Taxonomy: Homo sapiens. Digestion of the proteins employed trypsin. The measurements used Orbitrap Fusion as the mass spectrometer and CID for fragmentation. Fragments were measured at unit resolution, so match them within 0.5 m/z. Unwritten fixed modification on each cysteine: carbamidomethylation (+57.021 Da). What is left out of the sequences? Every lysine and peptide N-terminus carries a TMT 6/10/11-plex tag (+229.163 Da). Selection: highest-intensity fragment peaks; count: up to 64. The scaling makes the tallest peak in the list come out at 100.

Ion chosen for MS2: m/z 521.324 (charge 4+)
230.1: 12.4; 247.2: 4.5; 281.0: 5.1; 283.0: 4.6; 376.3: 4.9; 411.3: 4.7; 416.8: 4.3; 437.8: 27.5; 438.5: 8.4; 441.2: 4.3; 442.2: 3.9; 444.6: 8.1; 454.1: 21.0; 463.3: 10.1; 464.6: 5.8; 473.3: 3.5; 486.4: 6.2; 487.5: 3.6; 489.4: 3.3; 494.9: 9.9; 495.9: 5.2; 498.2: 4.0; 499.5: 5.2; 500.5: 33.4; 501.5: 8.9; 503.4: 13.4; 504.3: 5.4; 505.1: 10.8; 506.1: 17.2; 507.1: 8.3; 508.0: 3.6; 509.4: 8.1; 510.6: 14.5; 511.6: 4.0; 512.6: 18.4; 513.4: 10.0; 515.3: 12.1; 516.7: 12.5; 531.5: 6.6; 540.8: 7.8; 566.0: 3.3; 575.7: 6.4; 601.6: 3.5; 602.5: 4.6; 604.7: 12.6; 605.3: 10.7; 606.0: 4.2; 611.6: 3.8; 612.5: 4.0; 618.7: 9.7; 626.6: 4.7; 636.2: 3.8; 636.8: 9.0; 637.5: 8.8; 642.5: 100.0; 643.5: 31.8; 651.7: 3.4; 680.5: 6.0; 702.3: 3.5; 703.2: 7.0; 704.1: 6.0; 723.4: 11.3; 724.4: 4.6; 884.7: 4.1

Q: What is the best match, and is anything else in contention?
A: KATDKQPYSK
Chance of being right: 98%
Other candidates: none

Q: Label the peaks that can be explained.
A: 376.3 is y1, 463.3 is y2, 723.4 is y4, 604.7 is y6^2+, 437.8 is b4^2+, 680.5 is b6^2+, 454.1 is b6^3+, 724.4 is y4 isotope